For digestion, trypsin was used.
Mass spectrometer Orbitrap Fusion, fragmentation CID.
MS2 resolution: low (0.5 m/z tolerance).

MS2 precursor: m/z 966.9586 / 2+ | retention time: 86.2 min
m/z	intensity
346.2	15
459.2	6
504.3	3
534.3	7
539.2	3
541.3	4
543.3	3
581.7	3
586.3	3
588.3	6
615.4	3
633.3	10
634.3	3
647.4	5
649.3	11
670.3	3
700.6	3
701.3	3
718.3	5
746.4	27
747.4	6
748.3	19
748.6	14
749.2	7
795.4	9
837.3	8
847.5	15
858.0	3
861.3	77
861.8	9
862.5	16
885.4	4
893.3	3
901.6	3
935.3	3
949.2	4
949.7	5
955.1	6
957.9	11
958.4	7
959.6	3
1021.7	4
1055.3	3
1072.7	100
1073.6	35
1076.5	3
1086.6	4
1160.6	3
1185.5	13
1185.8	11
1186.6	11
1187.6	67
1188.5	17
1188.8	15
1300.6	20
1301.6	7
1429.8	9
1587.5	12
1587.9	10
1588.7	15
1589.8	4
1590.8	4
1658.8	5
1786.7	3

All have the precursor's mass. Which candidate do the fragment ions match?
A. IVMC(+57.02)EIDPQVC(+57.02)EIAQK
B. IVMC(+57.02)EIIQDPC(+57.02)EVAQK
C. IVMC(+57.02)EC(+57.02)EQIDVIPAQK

A

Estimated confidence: secure, 99%
Interpreted peaks: 346.2 -> y3, 459.2 -> y4, 504.3 -> b4, 588.3 -> y5, 615.4 -> b5-18, 633.3 -> b5, 634.3 -> b5 isotope, 718.3 -> a6, 746.4 -> b6, 747.4 -> b6 isotope, 748.3 -> y6, 795.4 -> y13(2+), 847.5 -> y7, 861.3 -> b7 or y14(2+), 957.9 -> precursor-18(2+), 1072.7 -> y9, 1073.6 -> y9 isotope, 1086.6 -> b9, 1185.5 -> b10, 1187.6 -> y10, 1188.5 -> y10 isotope, 1300.6 -> y11, 1301.6 -> y11 isotope, 1429.8 -> y12, 1587.5 -> b13, 1658.8 -> b14, 1786.7 -> b15